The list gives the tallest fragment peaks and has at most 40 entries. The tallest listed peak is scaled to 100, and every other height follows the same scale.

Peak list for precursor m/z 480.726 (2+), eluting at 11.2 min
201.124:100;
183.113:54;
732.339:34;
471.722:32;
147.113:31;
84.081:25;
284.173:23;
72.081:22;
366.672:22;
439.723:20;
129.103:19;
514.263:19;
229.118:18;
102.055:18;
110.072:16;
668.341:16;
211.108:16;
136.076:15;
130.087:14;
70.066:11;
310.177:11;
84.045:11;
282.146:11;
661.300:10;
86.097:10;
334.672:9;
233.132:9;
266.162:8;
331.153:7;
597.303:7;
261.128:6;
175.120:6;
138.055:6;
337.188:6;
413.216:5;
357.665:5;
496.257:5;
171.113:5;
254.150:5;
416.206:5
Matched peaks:
  147.113 y1+
  284.173 y2+
  413.216 y3+
  514.263 y4+
  661.300 y5+
  331.153 y5++
  732.339 y6+
  366.672 y6++
  416.206 y7++
  229.118 b2+
  129.103 y1-H2O+
  130.087 y1-NH3+
  266.162 y2-H2O+
  496.257 y4-H2O+
  597.303 y5-CH4SO+
  668.341 y6-CH4SO+
  334.672 y6-CH4SO++
  357.665 y6-H2O++
  211.108 b2-H2O+
  282.146 b3-H2O+
  102.055 a1+
  201.124 a2+
  471.722 precursor-H2O++
  171.113 VA internal
  72.081 Imm-V
  84.045 Imm-E-H2O
  84.081 Imm-K-NH3
  110.072 Imm-H
Match: EVAM(ox)TEHK [very high]
Formula: C39H65N11O15S
Calculated monoisotopic mass: 959.4382 Da
Share of listed intensity explained: 76%
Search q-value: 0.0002
Source protein: Sodium/potassium-transporting ATPase subunit alpha-3 (Atp1a3, Q6PIC6)
Residues: 28-35
Species: Mus musculus
Measured neutral mass: 959.437 Da
Order not fixed by the main ion series: none

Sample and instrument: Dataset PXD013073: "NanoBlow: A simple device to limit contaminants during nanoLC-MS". Species sampled: Mus musculus. The sample: material: brain tryptic digest; dose: 100 ng peptide injected. Digested with trypsin. The fragmentation method was HCD, and the measurements were made on Q Exactive.